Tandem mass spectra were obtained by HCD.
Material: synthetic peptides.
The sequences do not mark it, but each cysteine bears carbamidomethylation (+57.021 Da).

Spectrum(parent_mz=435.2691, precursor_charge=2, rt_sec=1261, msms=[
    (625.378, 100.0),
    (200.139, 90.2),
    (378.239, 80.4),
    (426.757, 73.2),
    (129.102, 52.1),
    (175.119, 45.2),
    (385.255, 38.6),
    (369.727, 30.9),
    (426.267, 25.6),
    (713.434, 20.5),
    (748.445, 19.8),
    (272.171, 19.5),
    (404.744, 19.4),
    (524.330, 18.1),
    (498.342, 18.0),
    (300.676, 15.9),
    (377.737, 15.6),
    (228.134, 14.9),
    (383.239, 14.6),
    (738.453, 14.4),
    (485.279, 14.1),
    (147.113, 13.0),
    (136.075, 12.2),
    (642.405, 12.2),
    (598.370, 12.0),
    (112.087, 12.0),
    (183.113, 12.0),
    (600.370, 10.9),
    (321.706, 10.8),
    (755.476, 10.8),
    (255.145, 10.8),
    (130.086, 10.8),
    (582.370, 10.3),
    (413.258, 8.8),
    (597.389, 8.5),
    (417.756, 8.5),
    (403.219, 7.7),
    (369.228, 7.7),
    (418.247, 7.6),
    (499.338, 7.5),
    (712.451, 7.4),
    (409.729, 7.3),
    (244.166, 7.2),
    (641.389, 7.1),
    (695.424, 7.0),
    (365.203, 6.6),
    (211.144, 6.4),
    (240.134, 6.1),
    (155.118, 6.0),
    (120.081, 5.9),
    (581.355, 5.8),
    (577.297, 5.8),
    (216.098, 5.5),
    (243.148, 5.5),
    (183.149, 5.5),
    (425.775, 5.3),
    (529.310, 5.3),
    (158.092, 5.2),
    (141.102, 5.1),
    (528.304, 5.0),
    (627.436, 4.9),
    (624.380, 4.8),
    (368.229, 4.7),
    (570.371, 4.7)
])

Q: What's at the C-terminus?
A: Arginine (R)

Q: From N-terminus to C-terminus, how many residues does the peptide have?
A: Number of residues: 7.

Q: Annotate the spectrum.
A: 175.119 y1 +R; 272.171 y2 +P; 385.255 y3 +L; 642.405 y5 +TR; 321.706 y5²⁺; 228.134 b2 +NI; 485.279 b4 +TR; 243.148 b4²⁺; 598.370 b5 +L; 695.424 b6 +P; 158.092 y1-NH3; 255.145 y2-NH3; 368.229 y3-NH3; 524.330 y4-NH3; 625.378 y5-NH3; 200.139 a2; 570.371 a5; 426.267 precursor-H2O²⁺; 426.757 precursor-NH3²⁺; 183.149 int(LP-CO); 211.144 int(LP); 112.087 immonium R-NH3

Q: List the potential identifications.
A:
1) NITRLPR (confidence 0.95)